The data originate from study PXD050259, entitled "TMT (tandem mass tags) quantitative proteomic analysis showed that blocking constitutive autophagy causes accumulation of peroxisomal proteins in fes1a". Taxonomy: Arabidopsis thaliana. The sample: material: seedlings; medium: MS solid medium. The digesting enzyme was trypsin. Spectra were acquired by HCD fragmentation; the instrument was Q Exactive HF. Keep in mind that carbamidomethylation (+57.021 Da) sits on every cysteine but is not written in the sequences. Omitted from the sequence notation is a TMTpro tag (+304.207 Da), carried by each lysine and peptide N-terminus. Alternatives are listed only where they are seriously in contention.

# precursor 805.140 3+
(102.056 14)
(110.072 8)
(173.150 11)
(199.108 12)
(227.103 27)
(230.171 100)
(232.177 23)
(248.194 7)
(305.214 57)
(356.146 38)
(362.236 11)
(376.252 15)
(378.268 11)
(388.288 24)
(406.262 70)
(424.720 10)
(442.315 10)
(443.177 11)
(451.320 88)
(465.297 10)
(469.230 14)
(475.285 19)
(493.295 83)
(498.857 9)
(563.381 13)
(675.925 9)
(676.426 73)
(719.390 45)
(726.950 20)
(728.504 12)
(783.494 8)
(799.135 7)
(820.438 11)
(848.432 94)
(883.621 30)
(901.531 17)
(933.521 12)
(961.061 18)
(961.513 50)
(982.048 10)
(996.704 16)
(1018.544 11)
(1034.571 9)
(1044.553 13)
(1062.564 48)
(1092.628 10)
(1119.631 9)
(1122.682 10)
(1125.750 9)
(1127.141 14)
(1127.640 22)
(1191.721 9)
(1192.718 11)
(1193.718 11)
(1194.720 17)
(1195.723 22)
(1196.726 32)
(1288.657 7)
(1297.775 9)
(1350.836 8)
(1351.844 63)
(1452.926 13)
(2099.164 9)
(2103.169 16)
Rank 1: TSPEELTPEEIKK (99%)
Mods: only the fixed ones | Backbone bonds with an ion: 10 of 12 | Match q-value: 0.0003 | Observed mass: 2412.398 Da | Residues whose order the peaks leave open: P3-E4, P8-E9
Assignments:
848.432,b5
451.320,y1
493.295,b2
676.426,y6^2
406.262,b1
1351.844,y6
305.214,intact tag
961.513,b6
1062.564,b7
719.390,b4
356.146,internal PEE
883.621,y2
227.103,internal PE
726.950,y7^2
475.285,b2-H2O
961.061,y11^2
901.531,internal PEEIK
996.704,y3
102.056,imm. E
469.230,internal PEEL
563.381,y4^2
1044.553,b7-H2O
933.521,a6
199.108,internal TP
820.438,a5
378.268,a1
443.177,internal SPEE
442.315,y2^2
465.297,a2
982.048,b12^2
498.857,y3^2
1125.750,y4
1034.571,a7
783.494,y8^2
799.135,prec-H2O^3
1288.657,b9